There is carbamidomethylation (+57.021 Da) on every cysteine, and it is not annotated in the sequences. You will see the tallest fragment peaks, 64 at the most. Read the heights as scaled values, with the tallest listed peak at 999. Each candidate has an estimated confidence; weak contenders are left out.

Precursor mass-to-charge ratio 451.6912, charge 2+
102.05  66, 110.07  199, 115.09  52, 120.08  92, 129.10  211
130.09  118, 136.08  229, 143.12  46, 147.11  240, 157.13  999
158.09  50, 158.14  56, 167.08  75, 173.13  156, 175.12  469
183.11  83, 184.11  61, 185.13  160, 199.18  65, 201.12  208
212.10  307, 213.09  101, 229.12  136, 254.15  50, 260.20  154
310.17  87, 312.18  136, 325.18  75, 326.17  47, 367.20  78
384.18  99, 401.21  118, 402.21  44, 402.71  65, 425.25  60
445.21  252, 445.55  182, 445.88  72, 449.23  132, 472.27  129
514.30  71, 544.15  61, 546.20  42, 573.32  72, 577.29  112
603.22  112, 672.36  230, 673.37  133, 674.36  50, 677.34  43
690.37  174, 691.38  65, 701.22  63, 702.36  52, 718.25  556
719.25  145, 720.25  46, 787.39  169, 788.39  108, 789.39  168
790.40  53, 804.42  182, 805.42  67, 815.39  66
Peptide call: none found
Precursor neutral mass: 901.368 Da

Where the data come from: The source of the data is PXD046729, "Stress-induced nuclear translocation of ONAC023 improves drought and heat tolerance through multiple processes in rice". Derived from Oryza sativa. The study asks how the rice NAC transcription factor ONAC023 is moved into the nucleus under drought and heat stress. Anti-FLAG immunoprecipitation followed by mass spectrometry was done on seedlings of a line overexpressing FLAG-tagged ONAC023 and on wild-type seedlings, after drought or heat stress, in two repeats, to find interacting proteins. Note that the instrument was LTQ Orbitrap Velos. Low-resolution MS/MS; allow 0.5 m/z on fragment masses.